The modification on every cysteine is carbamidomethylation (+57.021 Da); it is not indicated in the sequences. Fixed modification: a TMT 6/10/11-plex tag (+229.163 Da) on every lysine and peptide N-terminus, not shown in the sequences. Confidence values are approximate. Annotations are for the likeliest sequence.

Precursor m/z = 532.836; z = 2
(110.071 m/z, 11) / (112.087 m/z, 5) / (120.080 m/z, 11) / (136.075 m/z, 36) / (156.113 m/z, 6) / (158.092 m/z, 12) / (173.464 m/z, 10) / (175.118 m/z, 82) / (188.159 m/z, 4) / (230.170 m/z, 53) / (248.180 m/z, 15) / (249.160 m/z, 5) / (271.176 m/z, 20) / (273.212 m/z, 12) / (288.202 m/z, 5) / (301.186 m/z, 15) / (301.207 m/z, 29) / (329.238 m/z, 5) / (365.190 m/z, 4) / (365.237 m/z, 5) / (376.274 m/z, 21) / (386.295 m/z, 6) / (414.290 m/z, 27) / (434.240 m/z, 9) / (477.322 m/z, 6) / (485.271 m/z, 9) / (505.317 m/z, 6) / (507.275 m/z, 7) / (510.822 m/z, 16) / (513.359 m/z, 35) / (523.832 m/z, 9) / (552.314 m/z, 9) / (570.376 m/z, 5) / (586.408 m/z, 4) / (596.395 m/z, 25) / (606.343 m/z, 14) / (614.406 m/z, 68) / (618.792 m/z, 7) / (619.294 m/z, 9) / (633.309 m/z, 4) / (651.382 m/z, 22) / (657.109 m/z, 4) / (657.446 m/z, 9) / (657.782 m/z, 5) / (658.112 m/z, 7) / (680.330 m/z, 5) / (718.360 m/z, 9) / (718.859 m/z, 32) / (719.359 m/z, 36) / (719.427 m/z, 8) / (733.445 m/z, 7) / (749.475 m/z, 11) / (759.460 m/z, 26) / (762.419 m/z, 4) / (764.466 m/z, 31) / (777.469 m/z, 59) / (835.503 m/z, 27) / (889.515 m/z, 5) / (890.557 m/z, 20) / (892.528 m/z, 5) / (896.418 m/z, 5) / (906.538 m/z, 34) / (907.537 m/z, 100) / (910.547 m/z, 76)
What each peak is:
ion	m/z
Imm-R-NH3	112.09
Imm-Y	136.08
y1-NH3	158.09
y1	175.12
intact tag	230.17
y2-NH3	271.18
a1	273.21
y2	288.20
b1	301.21
a2	386.30
b2	414.29
y3-NH3	434.24
b3	513.36
parent-H2O²⁺	523.83
y4	552.31
a4	586.41
b4-H2O	596.40
b4	614.41
y5	651.38
a5	749.48
b5-H2O	759.46
y6	764.47
b5	777.47
b6	890.56
Proposed sequence: AIVTYLR
Match confidence: very high, 99%
Calculated mass: 1063.6593 Da; Backbone bonds with an ion: 6 of 6; Source protein: Carbamoyl phosphate synthase arginine-specific small chain (CTHT_0034460, G0S6C8); Taxon: Chaetomium thermophilum; Measured neutral mass: 1063.657 Da

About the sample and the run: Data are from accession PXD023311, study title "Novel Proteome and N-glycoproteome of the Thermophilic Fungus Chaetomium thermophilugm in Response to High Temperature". In terms of species, the sample is from Thermochaetoides thermophila. Recorded for this sample: strain: CGMCC 3.17990; material: mycelium; medium: CCM medium; time: 3 days growth; temperature: 30, 50 and 55 °C mixed in one TMT set; fraction: 17. enzyme=trypsin. MS2 spectra: HCD, acquired on Q Exactive Plus.